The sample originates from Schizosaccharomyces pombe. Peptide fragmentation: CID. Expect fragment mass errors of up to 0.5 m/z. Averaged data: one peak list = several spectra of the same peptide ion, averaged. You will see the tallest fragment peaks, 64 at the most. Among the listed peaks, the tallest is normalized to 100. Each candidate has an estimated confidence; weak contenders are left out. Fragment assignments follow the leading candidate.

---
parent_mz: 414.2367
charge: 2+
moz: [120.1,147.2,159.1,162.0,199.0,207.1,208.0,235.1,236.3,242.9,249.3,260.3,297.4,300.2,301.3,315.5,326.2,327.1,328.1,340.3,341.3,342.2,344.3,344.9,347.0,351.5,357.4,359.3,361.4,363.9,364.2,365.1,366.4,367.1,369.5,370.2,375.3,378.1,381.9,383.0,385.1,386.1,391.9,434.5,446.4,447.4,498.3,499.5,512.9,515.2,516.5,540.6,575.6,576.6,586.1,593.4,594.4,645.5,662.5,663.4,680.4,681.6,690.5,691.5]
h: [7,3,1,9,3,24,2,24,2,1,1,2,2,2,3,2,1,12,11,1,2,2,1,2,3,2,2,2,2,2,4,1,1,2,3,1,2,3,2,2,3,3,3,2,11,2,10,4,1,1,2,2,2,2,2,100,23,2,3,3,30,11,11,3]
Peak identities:
147.2 y1
446.4 y4
593.4 y5
680.4 y6
235.1 b2
662.5 y6-H2O
364.2 b3-H2O
207.1 a2
365.1 b3-H2O iso1
447.4 y4 iso1
594.4 y5 iso1
681.6 y6 iso1
Peptide: FSFSVLK (confidence 0.99)
Chemical formula: C41H62N8O10
Explained intensity: 60%
Bonds covered: 4 of 6
From protein: Nucleoporin nup60 (nup60, O74500)
Position in protein: 726-732
Taxon: Schizosaccharomyces pombe